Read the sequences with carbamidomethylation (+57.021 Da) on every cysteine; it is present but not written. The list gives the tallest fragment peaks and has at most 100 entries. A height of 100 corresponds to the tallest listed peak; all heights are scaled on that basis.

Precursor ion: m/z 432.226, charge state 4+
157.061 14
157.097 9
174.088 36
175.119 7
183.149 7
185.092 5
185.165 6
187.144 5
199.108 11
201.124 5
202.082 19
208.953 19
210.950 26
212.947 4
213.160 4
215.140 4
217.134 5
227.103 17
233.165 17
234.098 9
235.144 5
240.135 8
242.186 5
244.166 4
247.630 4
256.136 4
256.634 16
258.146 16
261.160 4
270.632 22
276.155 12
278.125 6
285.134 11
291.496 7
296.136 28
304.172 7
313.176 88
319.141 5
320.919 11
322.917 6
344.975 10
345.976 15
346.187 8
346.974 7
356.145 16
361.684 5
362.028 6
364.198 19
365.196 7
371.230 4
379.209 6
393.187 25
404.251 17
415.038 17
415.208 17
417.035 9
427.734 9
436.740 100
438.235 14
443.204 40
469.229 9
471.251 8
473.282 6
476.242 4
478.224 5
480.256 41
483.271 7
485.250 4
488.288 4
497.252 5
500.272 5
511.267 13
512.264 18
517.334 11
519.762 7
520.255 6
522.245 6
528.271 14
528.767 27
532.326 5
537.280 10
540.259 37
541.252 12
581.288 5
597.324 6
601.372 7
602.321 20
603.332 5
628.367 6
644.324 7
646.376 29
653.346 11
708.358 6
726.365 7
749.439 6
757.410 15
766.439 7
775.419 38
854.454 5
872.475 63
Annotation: 276.155 [y2], 404.251 [y3], 517.334 [y4], 646.376 [y5], 775.419 [y6], 872.475 [y7], 436.740 [y7^2+], 291.496 [y7^3+], 480.256 [y8^2+], 537.280 [y9^2+], 296.136 [b3], 443.204 [b4], 540.259 [b5], 270.632 [b5^2+], 653.346 [b6], 476.242 [b9^2+], 258.146 [y2-18], 628.367 [y5-18], 757.410 [y6-18], 379.209 [y6-18^2+], 854.454 [y7-18], 427.734 [y7-18^2+], 471.251 [y8-18^2+], 528.271 [y9-18^2+], 528.767 [y9-17^2+], 278.125 [b3-18], 522.245 [b5-18], 415.208 [a4], 512.264 [a5], 157.097 [int(SP-28)], 174.088 [int(NS-28)], 185.092 [int(SP)], 199.108 [int(PE-28)], 202.082 [int(NS)], 227.103 [int(PE)], 242.186 [int(LK)], 285.134 [int(HF)], 356.145 [int(PEE)], 371.230 [int(ELK)], 469.229 [int(PEEL)], 500.272 [int(EELK)], 597.324 [int(PEELK)], 726.365 [int(PEELKE)]
Assignment: GTHFPINSPEELKEK, 99%
PTMs: none
Molecular formula: C77H120N20O25
Theoretical neutral mass: 1724.8733 Da
Explained intensity: 58%
Cleavages seen: 11 of 14
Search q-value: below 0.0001
Protein: Bacterio-opsin activator (aq_2056, O67839)
Location: 155-169
Organism: Aquifex aeolicus
Measured neutral mass: 1724.875 Da
Order taken from the database: G1-H3, E14-K15

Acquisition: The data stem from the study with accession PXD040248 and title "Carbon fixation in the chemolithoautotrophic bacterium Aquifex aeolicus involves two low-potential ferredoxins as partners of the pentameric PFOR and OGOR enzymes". Organism of origin: Aquifex aeolicus. Experimental condition: strain: VF5; material: cells; medium: SME mineral medium with thiosulfate under H2/CO2; time: late exponential phase; extract: total protein extract (5% SDS), S-Trap digestion. Cleavage enzyme: trypsin. Note that the data were acquired on Q Exactive with HCD fragmentation.